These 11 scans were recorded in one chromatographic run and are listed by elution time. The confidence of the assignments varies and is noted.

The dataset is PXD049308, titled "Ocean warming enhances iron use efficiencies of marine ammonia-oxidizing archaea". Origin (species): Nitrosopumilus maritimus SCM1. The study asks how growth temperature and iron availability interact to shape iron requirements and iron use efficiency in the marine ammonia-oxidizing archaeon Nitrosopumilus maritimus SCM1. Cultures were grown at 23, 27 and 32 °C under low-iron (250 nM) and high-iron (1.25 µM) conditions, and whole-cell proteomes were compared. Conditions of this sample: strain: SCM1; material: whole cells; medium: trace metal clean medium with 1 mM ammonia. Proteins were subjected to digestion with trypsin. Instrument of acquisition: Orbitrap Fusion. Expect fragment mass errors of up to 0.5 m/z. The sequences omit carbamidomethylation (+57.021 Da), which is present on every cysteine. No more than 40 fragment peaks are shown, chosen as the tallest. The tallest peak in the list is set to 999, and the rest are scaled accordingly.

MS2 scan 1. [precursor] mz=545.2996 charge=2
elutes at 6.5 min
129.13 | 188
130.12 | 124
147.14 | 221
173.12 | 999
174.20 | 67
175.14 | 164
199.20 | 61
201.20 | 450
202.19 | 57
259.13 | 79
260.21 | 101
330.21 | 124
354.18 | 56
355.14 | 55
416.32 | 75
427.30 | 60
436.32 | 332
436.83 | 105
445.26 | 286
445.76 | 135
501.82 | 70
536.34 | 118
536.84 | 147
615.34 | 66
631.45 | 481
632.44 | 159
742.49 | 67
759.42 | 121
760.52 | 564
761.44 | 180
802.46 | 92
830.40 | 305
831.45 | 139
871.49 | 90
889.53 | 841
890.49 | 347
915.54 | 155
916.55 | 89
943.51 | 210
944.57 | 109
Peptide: unassigned

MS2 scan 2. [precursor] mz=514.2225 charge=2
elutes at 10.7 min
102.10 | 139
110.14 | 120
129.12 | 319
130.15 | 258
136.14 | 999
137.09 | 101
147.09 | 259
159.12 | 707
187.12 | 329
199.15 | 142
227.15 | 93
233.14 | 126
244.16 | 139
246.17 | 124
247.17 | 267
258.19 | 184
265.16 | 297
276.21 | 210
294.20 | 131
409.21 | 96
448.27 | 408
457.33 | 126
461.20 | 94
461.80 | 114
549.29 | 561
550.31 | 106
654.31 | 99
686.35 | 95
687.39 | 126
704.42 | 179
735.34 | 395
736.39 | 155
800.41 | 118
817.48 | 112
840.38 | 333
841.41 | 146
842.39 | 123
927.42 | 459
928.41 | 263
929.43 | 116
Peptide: EYWTGDEK
Posterior probability: 0.99
Other possibilities: -
Elemental formula: C46H62N10O17
Monoisotopic mass: 1026.4294 Da
Ion assignments:
147.09 y1
276.21 y2
448.27 y4
549.29 y5
735.34 y6
129.12 y1-H2O
258.19 y2-H2O
461.20 b3-H2O
102.10 a1
265.16 a2
136.14 imm. Y
159.12 imm. W
550.31 y5 13C
736.39 y6 13C

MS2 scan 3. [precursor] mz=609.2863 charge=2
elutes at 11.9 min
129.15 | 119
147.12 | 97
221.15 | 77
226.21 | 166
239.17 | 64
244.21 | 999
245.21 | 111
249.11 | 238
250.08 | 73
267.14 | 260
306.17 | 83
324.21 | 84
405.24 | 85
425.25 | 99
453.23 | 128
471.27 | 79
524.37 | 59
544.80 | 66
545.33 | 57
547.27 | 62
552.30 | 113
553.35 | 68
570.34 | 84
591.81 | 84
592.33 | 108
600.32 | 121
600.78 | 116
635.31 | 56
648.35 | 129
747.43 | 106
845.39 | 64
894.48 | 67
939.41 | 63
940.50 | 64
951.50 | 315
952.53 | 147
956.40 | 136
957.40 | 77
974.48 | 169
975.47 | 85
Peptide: EHGFVTGMDPK
Posterior probability: 0.99
Other possibilities: -
Elemental formula: C53H80N14O17S
Monoisotopic mass: 1216.5547 Da
Ion assignments:
147.12 y1
244.21 y2
547.27 y5
648.35 y6
747.43 y7
894.48 y8
951.50 y9
544.80 y10^2+
267.14 b2
324.21 b3
471.27 b4
570.34 b5
974.48 b9
129.15 y1-H2O
226.21 y2-H2O
249.11 b2-H2O
306.17 b3-H2O
453.23 b4-H2O
552.30 b5-H2O
956.40 b9-H2O
239.17 a2
600.32 precursor-H2O^2+
952.53 y9 13C
957.40 b9-H2O 13C
975.47 b9 13C

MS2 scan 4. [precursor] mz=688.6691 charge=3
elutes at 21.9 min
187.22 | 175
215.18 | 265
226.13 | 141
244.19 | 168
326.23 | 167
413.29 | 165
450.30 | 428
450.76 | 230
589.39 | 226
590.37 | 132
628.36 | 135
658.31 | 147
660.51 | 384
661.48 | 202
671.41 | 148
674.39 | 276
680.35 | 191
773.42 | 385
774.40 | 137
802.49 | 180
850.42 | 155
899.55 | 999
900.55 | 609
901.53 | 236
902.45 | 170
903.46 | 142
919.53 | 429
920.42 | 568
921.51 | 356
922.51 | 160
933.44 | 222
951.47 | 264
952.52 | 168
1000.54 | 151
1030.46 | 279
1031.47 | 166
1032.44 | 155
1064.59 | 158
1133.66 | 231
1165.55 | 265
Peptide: KDGAEDAYTLTPQEIEQR
Posterior probability: 0.90
Other possibilities: -
Elemental formula: C87H138N24O34
Monoisotopic mass: 2062.9807 Da
Ion assignments:
674.39 y5
802.49 y6
899.55 y7
450.30 y7^2+
1000.54 y8
244.19 b2
850.42 b8
951.47 b9
1064.59 b10
1165.55 b11
773.42 y13-H2O^2+
226.13 b2-H2O
933.44 b9-H2O
900.55 y7 13C
952.52 b9 13C

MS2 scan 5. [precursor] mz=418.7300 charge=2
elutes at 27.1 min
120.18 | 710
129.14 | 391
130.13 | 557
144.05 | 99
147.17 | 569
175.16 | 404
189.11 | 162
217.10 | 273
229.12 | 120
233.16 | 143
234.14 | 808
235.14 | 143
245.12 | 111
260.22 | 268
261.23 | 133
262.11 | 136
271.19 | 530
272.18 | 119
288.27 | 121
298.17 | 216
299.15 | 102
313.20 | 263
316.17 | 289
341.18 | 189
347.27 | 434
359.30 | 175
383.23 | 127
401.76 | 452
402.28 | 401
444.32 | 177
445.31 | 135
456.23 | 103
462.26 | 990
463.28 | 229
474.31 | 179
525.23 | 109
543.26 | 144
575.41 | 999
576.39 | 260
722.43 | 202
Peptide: NFLDSIK
Posterior probability: 0.98
Other possibilities: -
Elemental formula: C38H61N9O12
Monoisotopic mass: 835.4440 Da
Ion assignments:
147.17 y1
260.22 y2
462.26 y4
575.41 y5
288.27 y5^2+
722.43 y6
262.11 b2
129.14 y1-H2O
130.13 y1-NH3
444.32 y4-H2O
245.12 b2-NH3
234.14 a2
347.27 y3 or a3
120.18 imm. F
463.28 y4 13C
576.39 y5 13C

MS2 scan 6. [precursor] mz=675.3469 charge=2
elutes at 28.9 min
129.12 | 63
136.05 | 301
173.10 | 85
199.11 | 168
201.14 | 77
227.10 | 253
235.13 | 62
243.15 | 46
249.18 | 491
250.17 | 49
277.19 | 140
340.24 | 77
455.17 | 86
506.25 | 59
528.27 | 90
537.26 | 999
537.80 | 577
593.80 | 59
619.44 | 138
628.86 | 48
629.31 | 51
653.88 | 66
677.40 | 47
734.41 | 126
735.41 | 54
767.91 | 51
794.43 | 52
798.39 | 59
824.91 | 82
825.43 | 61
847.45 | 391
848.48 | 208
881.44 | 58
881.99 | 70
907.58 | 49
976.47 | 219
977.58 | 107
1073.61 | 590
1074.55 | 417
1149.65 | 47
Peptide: YLPEIDLETEK
Posterior probability: 0.99
Other possibilities: -
Elemental formula: C61H96N12O22
Monoisotopic mass: 1348.6762 Da
Ion assignments:
506.25 y4
619.44 y5
734.41 y6
847.45 y7
976.47 y8
1073.61 y9
537.26 y9^2+
593.80 y10^2+
277.19 b2
129.12 y1-H2O
528.27 y9-H2O^2+
249.18 a2
735.41 y6 13C
848.48 y7 13C
977.58 y8 13C

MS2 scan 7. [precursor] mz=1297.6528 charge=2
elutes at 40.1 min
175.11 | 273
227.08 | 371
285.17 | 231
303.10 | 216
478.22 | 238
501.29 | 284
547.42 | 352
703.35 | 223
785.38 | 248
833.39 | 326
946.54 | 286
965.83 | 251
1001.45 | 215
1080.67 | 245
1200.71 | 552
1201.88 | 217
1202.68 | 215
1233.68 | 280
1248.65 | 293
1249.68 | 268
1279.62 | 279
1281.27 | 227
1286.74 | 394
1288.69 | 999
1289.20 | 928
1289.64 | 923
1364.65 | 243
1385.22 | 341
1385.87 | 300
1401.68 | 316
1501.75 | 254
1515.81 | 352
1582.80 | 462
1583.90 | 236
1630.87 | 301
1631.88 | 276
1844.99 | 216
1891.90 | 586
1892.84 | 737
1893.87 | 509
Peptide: EYGSSLLTIDNDKDLLNGVGESVR
Posterior probability: 0.90
Other possibilities: -
Elemental formula: C110H180N30O42
Monoisotopic mass: 2593.2871 Da
Ion assignments:
175.11 y1
547.42 y5
703.35 y7
1286.74 y12
1401.68 y13
1515.81 y14
1630.87 y15
1844.99 y17
1891.90 b17
833.39 b8-H2O
946.54 b9-H2O
1288.69 precursor-H2O^2+
1631.88 y15 13C
1892.84 b17 13C

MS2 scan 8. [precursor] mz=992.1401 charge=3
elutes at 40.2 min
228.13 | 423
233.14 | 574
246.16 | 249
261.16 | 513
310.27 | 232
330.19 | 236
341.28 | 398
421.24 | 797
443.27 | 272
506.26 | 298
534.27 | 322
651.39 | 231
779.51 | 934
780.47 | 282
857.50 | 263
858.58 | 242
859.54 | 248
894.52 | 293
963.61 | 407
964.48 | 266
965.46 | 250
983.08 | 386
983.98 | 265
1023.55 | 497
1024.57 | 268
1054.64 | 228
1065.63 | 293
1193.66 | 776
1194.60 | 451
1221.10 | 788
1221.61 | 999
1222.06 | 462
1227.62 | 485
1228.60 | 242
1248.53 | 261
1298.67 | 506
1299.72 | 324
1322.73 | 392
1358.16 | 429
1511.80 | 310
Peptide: M[Oxidation]LCIPMDHGISNGPIEGLEDPASTIYK
Posterior probability: 0.90
Other possibilities: -
Elemental formula: C128H204N32O43S3
Monoisotopic mass: 2973.3922 Da
Ion assignments:
310.27 y2
779.51 y7
894.52 y8
1023.55 y9
1193.66 y11
1322.73 y12
1221.10 y23^2+
261.16 b2
421.24 b3
534.27 b4
859.54 b7-H2O
233.14 a2
506.26 a4 or y4-H2O
780.47 y7 13C
1024.57 y9 13C
1194.60 y11 13C

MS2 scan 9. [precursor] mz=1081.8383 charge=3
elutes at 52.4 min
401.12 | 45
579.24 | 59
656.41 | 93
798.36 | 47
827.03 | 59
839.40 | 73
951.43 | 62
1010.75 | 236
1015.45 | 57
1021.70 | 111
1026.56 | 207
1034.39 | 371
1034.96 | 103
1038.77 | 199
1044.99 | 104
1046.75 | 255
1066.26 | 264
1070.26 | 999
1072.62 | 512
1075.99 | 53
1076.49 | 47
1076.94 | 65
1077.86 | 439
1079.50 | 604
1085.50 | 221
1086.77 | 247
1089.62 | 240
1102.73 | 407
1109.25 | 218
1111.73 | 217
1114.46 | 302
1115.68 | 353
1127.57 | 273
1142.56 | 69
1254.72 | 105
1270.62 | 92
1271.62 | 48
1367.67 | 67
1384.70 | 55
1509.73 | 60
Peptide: AETVDFEDWPIITDNNIESTNFLTSESR
Posterior probability: 0.60
Other possibilities: something unlisted (prob. 0.40)
Ion assignments:
579.24 y5
839.40 y7
1270.62 y11
401.12 b4
1086.77 b19-H2O^2+
1271.62 y11 13C

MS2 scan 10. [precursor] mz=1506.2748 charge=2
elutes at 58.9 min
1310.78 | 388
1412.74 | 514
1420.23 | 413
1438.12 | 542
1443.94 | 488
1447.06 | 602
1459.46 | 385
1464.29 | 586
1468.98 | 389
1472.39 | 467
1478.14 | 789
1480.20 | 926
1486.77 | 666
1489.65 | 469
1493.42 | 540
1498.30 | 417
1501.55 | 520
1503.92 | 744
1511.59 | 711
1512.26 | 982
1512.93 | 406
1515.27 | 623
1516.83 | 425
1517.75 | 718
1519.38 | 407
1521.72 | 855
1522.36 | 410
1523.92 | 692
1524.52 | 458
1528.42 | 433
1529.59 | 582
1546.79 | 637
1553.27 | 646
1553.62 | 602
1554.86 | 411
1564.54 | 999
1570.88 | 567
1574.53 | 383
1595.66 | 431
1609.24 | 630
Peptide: TAPDDVNVINPAFDMTPPELITGIITEK
Posterior probability: 0.60
Other possibilities: something unlisted (prob. 0.40)
Ion assignments:
1310.78 y12

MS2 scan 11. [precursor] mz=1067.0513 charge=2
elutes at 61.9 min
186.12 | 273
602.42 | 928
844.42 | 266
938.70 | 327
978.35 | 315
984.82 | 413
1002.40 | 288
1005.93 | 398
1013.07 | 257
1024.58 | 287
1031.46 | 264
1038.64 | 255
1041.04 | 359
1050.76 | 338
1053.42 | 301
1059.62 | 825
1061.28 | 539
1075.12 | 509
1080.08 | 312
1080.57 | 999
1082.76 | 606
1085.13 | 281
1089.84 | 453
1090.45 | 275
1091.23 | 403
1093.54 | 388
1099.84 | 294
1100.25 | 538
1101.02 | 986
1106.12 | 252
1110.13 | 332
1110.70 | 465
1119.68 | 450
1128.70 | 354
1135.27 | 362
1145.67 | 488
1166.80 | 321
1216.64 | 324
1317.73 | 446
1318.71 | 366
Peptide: NVVEFNLTGESVELPIMGGK
Posterior probability: 0.60
Other possibilities: something unlisted (prob. 0.40)
Ion assignments:
602.42 y6
844.42 y8
1216.64 y12
1317.73 y13
186.12 a2 or y2-H2O
1318.71 y13 13C